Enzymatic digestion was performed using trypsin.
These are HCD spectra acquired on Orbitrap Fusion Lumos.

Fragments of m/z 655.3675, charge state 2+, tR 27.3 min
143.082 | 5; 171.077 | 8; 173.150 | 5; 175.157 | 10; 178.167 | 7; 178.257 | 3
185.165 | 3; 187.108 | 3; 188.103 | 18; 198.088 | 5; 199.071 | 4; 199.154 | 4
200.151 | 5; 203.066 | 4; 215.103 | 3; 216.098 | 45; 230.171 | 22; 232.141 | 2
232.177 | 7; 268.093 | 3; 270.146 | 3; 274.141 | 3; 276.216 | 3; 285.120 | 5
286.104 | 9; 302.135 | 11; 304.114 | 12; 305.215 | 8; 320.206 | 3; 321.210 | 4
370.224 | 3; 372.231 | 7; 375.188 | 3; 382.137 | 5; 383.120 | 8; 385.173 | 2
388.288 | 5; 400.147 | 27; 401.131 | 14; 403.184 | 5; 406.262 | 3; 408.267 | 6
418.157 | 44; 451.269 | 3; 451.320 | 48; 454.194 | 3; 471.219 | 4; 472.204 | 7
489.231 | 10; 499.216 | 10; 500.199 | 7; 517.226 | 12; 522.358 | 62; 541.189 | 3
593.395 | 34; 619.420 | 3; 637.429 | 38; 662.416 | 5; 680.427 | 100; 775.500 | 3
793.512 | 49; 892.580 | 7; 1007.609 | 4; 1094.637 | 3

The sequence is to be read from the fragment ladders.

A precursor at m/z 655.3675 with charge 2+ means a neutral mass of 1308.720 Da.

Series: y; read from: C-terminus; start: water plus a proton (19.018):
y1 451.320: +432.302 = K(+304.21)
y2 522.358: +71.038 = A
y3 593.395: +71.037 = A
y4 680.427: +87.032 = S
y5 793.512: +113.085 = L/I
y6 892.580: +99.068 = V
y7 1007.609: +115.029 = D
y8 1094.637: +87.028 = S
Last y ion to whole peptide (MH+): 215.09 = tentatively N + T, or Q + S, order unknown

b ladder from the N-terminus, baseline proton = 1.007:
b2 216.098: +215.091 = tentatively N + T, or Q + S, order unknown
b4 418.157: +202.059 = tentatively A + M, or D + S, order unknown
b5 517.226: +99.069 = V

The steps fix <gap 215.091>SDVLSAAK(tmtpro), where a mass stands for residues that they leave open. Any L could be I.

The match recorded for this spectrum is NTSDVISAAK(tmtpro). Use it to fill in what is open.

215.091 = NT (calculated 215.091)
The peptide's calculated mass is 1308.721 Da.

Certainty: secure, 99%
What each peak is: 143.082 internal-AA | 187.108 internal-DV-CO | 188.103 a2 | 198.088 b2-H2O | 199.071 b2-NH3 | 203.066 internal-SD | 215.103 internal-DV | 216.098 b2 | 285.120 b3-H2O | 286.104 b3-NH3 | 302.135 internal-SDV | 304.114 internal-TSD | 305.215 tag ion | 400.147 b4-H2O | 401.131 b4-NH3 | 403.184 internal-TSDV | 418.157 b4 | 451.320 y1 | 489.231 a5 | 499.216 b5-H2O | 500.199 b5-NH3 | 517.226 b5 | 522.358 y2 | 593.395 y3 | 662.416 y4-H2O | 680.427 y4 | 775.500 y5-H2O | 793.512 y5 | 892.580 y6 | 1007.609 y7 | 1094.637 y8